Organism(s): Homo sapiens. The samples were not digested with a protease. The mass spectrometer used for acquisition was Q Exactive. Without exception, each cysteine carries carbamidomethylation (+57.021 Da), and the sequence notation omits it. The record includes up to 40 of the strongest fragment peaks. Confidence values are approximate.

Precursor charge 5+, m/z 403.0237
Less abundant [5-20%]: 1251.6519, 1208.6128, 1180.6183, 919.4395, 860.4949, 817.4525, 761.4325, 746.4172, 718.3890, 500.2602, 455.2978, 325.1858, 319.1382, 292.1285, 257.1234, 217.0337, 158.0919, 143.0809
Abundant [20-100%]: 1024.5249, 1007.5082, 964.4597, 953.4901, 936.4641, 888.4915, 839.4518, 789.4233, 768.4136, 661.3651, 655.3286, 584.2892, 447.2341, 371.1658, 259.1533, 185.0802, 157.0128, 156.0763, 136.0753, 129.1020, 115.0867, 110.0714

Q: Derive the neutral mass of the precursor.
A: 2010.082 Da, i.e. (m/z − 1.00728) × 5.

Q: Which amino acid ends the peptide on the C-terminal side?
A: H, histidine.

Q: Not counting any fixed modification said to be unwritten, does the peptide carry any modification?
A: None to report.

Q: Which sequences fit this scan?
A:
  AAYQKVVAGVANALAHKYH | 99%

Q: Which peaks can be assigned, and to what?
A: 110.0714 = immonium H; 115.0867 = a2; 136.0753 = immonium Y; 143.0809 = b2; 156.0763 = y1; 257.1234 = internal ANA; 292.1285 = internal YQ; 319.1382 = y2; 447.2341 = y3; 455.2978 = internal QKVV; 500.2602 = internal AHKY; 584.2892 = y4; 655.3286 = y5; 661.3651 = b6; 768.4136 = y6; 839.4518 = y7; 860.4949 = a9; 888.4915 = b9; 936.4641 = y8-NH3; 953.4901 = y8; 1007.5082 = y9-NH3; 1024.5249 = y9; 1180.6183 = y11; 1251.6519 = y12

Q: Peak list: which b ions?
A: b2, b6 and b9.

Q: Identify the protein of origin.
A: Hemoglobin subunit delta (HBD, P02042), residues 129 to 147; number of other genes with the same peptide: 1.